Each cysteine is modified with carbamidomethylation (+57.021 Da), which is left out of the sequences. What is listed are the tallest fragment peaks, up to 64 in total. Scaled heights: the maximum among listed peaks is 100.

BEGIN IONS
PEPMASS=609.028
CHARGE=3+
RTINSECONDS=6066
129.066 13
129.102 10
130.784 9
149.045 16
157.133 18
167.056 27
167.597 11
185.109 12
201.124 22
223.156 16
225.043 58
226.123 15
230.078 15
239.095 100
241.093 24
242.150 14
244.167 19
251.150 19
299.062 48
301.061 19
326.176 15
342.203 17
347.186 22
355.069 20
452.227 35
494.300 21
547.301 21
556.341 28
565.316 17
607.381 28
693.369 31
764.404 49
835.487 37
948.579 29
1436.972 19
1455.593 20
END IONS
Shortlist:
- HLNSLQAILDIISFIK (prob. 99%)
Mods: none
Elemental formula: C85H141N21O23
Calculated monoisotopic mass: 1824.0509 Da
Intensity explained: 39%
Backbone bonds with an ion: 9 of 15
Precursor neutral mass: 1824.062 Da
Order not shown by the fragments: H1-L2, N3-S4, D10-I11, S13-K16
Peak annotations: 129.102 is y1-H2O, 223.156 is a2, 251.150 is b2, 342.203 is ILD internal, 347.186 is b6++, 452.227 is b4, 494.300 is y4, 547.301 is b5-H2O, 565.316 is b5, 607.381 is y5, 693.369 is b6, 764.404 is b7, 835.487 is y7, 948.579 is y8

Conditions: Digestion protease: trypsin. MS/MS fragmentation: HCD.